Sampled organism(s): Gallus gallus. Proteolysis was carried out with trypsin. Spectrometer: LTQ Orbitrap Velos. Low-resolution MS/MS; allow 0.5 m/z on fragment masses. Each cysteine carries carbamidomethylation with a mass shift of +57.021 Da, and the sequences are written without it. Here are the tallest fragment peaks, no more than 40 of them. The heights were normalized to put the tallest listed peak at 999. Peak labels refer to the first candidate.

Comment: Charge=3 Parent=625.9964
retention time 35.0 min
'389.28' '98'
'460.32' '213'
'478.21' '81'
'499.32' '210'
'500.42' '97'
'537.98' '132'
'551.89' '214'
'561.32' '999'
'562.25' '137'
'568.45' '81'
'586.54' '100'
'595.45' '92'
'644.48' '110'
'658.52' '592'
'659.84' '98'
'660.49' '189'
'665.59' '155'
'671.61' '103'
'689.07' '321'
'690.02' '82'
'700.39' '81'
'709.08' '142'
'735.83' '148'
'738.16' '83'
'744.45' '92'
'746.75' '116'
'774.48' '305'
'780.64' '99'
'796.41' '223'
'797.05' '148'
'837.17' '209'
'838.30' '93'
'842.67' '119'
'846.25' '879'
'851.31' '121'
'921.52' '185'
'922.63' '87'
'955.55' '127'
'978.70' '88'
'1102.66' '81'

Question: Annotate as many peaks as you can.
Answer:
y4 389.28
y5 +A 460.32
y6 +T 561.32
y7 +V 660.49
y8 +N 774.48
y9 +F 921.52
y13^2 665.59
y15^2 +VY 796.41
y16^2 +V 846.25
b9 955.55
b9^2 478.21
b10 +F 1102.66
b10^2 551.89
b12^2 +NV 658.52
b13^2 +T 709.08
b14^2 +A 744.45
b16^2 or y16-H2O^2 837.17
y6 iso1 562.25
y9 iso1 922.63

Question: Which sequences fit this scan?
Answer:
1. GKVVYHDGVFNVTAGQGK: firm

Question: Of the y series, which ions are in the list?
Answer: y4, y5, y6, y7, y8, y9, y13, y15 and y16.

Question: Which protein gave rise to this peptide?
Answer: Dihydropyrimidinase (DPYS, A0A8V0YK52), residues 489 to 506.

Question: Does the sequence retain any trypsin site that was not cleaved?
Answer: 1 missed: after K2.

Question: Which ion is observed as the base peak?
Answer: The peak at m/z 561.32 is assigned to y6, which represents the last 6 residues (TAGQGK), charge 1+.